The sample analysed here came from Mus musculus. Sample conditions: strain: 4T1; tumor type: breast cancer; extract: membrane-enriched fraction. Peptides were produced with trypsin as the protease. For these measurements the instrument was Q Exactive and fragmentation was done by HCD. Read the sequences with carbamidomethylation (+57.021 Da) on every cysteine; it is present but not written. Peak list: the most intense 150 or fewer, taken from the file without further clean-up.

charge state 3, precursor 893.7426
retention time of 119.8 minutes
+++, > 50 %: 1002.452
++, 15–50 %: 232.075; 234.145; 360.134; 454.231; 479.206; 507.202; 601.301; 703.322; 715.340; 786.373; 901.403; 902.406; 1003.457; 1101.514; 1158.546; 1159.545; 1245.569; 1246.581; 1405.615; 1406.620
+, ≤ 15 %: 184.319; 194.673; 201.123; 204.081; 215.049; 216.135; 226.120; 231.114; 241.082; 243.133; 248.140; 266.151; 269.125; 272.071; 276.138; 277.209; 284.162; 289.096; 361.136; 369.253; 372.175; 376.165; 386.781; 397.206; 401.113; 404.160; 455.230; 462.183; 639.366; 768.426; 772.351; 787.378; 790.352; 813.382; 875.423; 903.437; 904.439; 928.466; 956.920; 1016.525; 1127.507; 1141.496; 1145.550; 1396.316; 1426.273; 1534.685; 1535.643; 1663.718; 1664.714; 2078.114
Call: ACQFPVSLLEECSGVTDANFGYSK
Reliability: 0.99
Molecular formula: C116H175N29O40S2
Theoretical neutral mass: 2678.1993 Da
Matched intensity: 86%
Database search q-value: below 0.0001
Marked peaks: y(9)+ 1002.452, y(9)+ 13C 1003.457, b(3)+ 360.134, y(7)+ 786.373, y(8)+ 901.403, b(4)+ 507.202, y(11)+ 1158.546, y(11)+ 13C 1159.545, y(4)+ 454.231, y(2)+ 234.145, y(12)+ 1245.569, b(2)+ 232.075, y(6)+ 715.340, b(6)+ 703.322, y(5)+ 601.301, y(10)+ 1101.514, y(13)+ 1405.615, y(12)+ 13C 1246.581, y(13)+ 13C 1406.620, y(8)+ 13C 902.406, a(4)+ 479.206, y(7)+ 13C 787.378, b(8)+ 13C 904.439, b(8)+ 903.437, internal LEE 372.175, b(9)+ 1016.525, y(3)+ 397.206, internal PVS 284.162, b(7)+ 790.352, internal CQ 289.096, internal LE 243.133, b(10)+ 1145.550, y(15)+ 1663.718, y(4)+ 13C 455.230, internal PVSLLE 639.366, y(15)+ 13C 1664.714, y(11)-NH3+ 1141.496, b(7)-H2O+ 772.351, internal CSGV 404.160, b(3)+ 13C 361.136, y(2)-H2O+ 216.135, internal PVS-H2O 266.151, internal SL 201.123, a(2)+ 204.081